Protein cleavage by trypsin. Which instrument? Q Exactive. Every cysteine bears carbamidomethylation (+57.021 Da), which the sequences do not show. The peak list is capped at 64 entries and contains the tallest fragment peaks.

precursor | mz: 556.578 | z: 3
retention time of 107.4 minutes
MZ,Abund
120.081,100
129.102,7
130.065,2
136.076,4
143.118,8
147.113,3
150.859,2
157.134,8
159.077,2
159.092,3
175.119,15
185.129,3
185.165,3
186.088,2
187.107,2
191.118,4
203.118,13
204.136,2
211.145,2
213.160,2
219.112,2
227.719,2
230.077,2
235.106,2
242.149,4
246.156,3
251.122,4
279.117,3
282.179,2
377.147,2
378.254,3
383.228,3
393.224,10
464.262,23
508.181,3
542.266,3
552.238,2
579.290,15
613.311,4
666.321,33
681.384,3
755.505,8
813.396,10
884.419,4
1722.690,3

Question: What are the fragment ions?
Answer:
m/z 120.081: Imm-F
m/z 666.321: y6
m/z 464.262: y4
m/z 579.290: y5
m/z 175.119: y1
m/z 393.224: y3
m/z 813.396: y7
m/z 251.122: a2
m/z 191.118: int. AF-CO
m/z 884.419: y8
m/z 508.181: b4
m/z 246.156: y2
m/z 279.117: b2
m/z 230.077: int. ND
m/z 219.112: int. AF
m/z 377.147: int. NDF
m/z 235.106: int. FS

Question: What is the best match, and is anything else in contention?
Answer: FMNDFEAFSDAFAR, almost certain

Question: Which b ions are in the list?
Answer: b2 and b4.

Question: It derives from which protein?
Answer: Catalase-peroxidase (katG, A1B4Z0), residues 395 to 408.

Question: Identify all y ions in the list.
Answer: y1, y2, y3, y4, y5, y6, y7 and y8.

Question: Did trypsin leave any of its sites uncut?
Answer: No site was missed.